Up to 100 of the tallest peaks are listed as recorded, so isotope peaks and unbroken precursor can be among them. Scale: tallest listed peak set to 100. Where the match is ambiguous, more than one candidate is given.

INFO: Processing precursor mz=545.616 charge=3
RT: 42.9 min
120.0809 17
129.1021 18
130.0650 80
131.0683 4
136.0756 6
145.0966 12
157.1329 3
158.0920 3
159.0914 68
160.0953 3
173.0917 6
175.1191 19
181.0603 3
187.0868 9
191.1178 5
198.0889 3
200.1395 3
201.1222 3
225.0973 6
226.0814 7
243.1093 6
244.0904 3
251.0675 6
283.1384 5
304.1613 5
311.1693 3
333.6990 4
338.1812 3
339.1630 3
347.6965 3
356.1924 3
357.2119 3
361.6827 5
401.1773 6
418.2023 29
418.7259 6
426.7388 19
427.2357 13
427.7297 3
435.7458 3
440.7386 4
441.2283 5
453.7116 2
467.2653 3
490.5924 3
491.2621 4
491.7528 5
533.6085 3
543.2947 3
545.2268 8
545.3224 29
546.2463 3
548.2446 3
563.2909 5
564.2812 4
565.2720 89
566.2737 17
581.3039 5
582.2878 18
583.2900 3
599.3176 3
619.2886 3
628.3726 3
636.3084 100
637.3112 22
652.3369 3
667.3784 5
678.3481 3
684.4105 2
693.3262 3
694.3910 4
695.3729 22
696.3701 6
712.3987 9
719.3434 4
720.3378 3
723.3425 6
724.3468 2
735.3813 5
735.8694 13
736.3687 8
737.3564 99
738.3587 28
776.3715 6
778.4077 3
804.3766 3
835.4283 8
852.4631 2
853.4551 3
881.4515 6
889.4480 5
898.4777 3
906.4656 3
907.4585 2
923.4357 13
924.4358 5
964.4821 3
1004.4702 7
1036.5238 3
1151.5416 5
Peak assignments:
m/z 636.31: y(5)
m/z 737.36: y(6)
m/z 565.27: y(4)
m/z 159.09: imm. W
m/z 418.20: y(3)
m/z 738.36: y(6)+i
m/z 637.31: y(5)+i
m/z 695.37: b(6)-17
m/z 175.12: y(1)
m/z 582.29: b(5)-17
m/z 120.08: imm. F
m/z 566.27: y(4)+i
m/z 923.44: y(7)
m/z 145.10: int(TA-28)
m/z 712.40: b(6)
m/z 226.08: b(2)-17
m/z 225.10: b(2)-18
m/z 696.37: b(6)-17+i
m/z 881.45: b(7)-17
m/z 173.09: int(TA)
m/z 243.11: b(2)
m/z 401.18: y(3)-17
m/z 441.23: b(7)-17(2+)
m/z 581.30: b(5)-18
m/z 304.16: y(2)
m/z 283.14: y(4)(2+)
m/z 491.75: b(8)-17(2+)
m/z 1151.54: y(9)
m/z 924.44: y(7)+i
m/z 694.39: b(6)-18
m/z 491.26: b(8)-18(2+)
m/z 440.74: b(7)-18(2+)
m/z 719.34: y(6)-18
m/z 347.70: b(6)-18(2+)
m/z 160.10: imm. W+i
m/z 339.16: b(3)-17
m/z 467.27: b(4)-17
m/z 599.32: b(5)
m/z 543.29: int(KDLW)
m/z 548.24: y(4)-17
m/z 338.18: b(3)-18
m/z 619.29: y(5)-17
m/z 720.34: y(6)-17
m/z 1036.52: y(8)
m/z 583.29: b(5)-17+i
m/z 356.19: b(3)
m/z 357.21: int(LKD)
m/z 898.48: b(7)
m/z 158.09: y(1)-17
m/z 244.09: int(NE)
m/z 453.71: y(7)-17(2+)
Best match: QNLKDLWTAFNER - 0.99
Modified residues: none | Chemical formula: C73H111N21O22 | Order not shown by the fragments: Q1-N2

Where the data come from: Digestion was done with trypsin. Measured on Orbitrap Fusion (HCD).